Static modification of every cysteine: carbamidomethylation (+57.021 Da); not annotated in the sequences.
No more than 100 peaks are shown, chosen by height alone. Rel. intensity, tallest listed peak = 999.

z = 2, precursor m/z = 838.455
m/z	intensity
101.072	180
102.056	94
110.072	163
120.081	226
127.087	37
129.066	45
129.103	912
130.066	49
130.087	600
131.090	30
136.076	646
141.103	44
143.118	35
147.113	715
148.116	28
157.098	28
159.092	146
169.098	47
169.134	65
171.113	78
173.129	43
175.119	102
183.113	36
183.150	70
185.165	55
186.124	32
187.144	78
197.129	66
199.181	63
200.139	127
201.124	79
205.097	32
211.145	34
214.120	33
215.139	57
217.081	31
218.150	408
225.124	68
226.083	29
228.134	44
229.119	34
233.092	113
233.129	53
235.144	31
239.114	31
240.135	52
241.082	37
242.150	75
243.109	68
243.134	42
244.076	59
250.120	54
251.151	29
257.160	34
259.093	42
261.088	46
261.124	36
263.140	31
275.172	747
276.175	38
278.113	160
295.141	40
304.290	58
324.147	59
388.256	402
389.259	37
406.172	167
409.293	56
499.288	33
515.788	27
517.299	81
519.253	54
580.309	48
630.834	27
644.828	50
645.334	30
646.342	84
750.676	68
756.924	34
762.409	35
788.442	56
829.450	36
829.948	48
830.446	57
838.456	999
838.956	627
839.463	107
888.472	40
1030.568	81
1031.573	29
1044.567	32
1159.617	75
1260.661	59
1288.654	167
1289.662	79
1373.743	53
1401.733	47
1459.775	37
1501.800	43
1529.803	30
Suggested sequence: YNQLLRIEEELGAK (confidence 0.99)
Modifications: none
Molecular formula: C74H122N20O24
Theoretical neutral mass: 1674.8941 Da
Share of listed intensity explained: 79%
Bonds covered: 12 of 13
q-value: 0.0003
Measured neutral mass: 1674.895 Da
Order not fixed by the main ion series: I7-E8
Assignments:
147.11	y1 +K
218.15	y2 +A
275.17	y3 +G
388.26	y4 +L
517.30	y5 +E
646.34	y6 +E
888.47	y8 +IE
1044.57	y9 +R
756.92	y13^2+
278.11	b2 +YN
406.17	b3 +Q
519.25	b4 +L
788.44	b6 +LR
1030.57	b8 +IE
515.79	b8^2+
1159.62	b9 +E
580.31	b9^2+
1288.65	b10 +E
644.83	b10^2+
1401.73	b11 +L
1529.80	b13 +GA
129.10	y1-H2O
130.09	y1-NH3
200.14	y2-H2O
201.12	y2-NH3
257.16	y3-H2O
499.29	y5-H2O
261.09	b2-NH3
250.12	a2
1260.66	a10
1373.74	a11
1501.80	a13
829.45	precursor-H2O^2+
829.95	precursor-NH3^2+
838.46	precursor^2+
129.07	internal GA
143.12	internal LG-CO
171.11	internal LG
215.14	internal IE-CO
225.12	internal IE-H2O
241.08	internal EE-H2O
242.15	internal QL
243.11	internal NQ
243.13	internal IE
259.09	internal EE
101.07	immonium Q
102.06	immonium E
136.08	immonium Y
131.09	y1-NH3 13C
148.12	y1 13C
276.18	y3 13C
389.26	y4 13C
645.33	b10^2+ 13C
830.45	precursor-NH3^2+ 13C
838.96	precursor^2+ 13C
839.46	precursor^2+ 13C2
1031.57	b8 13C
1289.66	b10 13C

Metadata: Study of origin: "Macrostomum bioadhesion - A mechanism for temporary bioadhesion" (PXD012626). Organism(s): Macrostomum lignano. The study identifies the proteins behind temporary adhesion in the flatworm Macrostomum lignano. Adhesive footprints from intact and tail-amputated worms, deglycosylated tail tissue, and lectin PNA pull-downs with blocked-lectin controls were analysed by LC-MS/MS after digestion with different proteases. Recorded for this sample: strain: DV1. Proteolytic enzyme: trypsin. Precursors were fragmented using HCD; instrument: Q Exactive.